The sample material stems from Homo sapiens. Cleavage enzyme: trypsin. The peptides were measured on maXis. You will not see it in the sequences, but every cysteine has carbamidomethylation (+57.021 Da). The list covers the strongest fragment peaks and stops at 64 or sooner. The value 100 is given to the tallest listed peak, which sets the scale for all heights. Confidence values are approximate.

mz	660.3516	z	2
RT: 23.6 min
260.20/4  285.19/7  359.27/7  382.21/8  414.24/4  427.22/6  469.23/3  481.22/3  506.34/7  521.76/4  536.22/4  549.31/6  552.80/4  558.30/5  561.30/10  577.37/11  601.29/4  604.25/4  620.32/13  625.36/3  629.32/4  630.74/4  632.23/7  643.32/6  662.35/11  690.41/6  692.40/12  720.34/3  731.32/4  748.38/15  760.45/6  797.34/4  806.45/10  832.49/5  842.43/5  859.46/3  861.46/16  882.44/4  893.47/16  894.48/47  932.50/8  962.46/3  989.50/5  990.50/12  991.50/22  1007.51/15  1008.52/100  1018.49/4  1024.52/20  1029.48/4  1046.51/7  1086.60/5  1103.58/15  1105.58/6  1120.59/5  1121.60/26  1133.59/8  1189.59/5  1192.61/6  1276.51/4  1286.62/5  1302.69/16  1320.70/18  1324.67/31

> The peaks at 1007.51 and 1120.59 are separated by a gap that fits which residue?
The distance between the peaks is 113.08, which fits the residue mass of leucine or isoleucine (L/I), 113.08.

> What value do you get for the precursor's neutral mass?
1318.689 Da, which is the difference m/z − 1.00728 multiplied by 2.

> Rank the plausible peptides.
1. AGALNSNDAFVLK (0.99)

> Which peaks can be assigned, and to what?
260.20 y2; 359.27 y3; 427.22 b5; 506.34 y4; 577.37 y5; 692.40 y6; 797.34 b9-NH3; 806.45 y7; 893.47 y8; 989.50 y9-H2O; 990.50 y9-NH3; 1007.51 y9; 1103.58 y10-NH3; 1120.59 y10

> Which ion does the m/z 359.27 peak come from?
m/z 359.27, ion y3, the last 3 residues (VLK), charge 1+.

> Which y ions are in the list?
y2, y3, y4, y5, y6, y7, y8, y9 and y10.

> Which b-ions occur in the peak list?
b5.